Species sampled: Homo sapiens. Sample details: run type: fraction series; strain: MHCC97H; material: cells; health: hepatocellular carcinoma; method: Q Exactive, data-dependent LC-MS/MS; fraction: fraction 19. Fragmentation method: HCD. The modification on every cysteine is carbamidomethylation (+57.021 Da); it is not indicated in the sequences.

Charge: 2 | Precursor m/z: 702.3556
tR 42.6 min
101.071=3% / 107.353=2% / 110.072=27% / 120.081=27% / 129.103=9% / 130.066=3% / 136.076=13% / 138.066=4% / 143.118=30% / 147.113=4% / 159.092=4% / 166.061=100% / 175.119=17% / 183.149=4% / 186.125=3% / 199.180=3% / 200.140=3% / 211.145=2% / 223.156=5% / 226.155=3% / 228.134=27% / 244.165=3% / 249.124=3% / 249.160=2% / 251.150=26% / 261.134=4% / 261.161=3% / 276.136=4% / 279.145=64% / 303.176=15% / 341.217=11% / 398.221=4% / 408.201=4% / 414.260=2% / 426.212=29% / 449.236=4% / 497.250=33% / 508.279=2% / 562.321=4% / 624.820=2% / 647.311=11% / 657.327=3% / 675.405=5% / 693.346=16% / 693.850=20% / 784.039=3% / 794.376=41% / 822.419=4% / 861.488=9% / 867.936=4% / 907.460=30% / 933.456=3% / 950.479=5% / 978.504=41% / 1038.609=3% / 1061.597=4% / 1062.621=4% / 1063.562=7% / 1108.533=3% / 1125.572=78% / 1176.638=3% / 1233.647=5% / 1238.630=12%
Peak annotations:
175.12 → y1
303.18 → y2
647.31 → y5
794.38 → y6
907.46 → y7
978.50 → y8
1125.57 → y9
279.15 → b2
426.21 → b3
497.25 → b4
1108.53 → y9-NH3
261.13 → b2-H2O
408.20 → b3-H2O
251.15 → a2
398.22 → a3
693.35 → precursor-H2O++
693.85 → precursor-NH3++
261.16 → internal IF
101.07 → immonium Q
110.07 → immonium H
120.08 → immonium F
Possible peptides:
1) (ac)-HVFAIFNTEQR (confidence 0.99)
Modifications: acetylation on the N-terminus; Formula: C64H94N18O18; Share of listed intensity explained: 60%; Taxon: Homo sapiens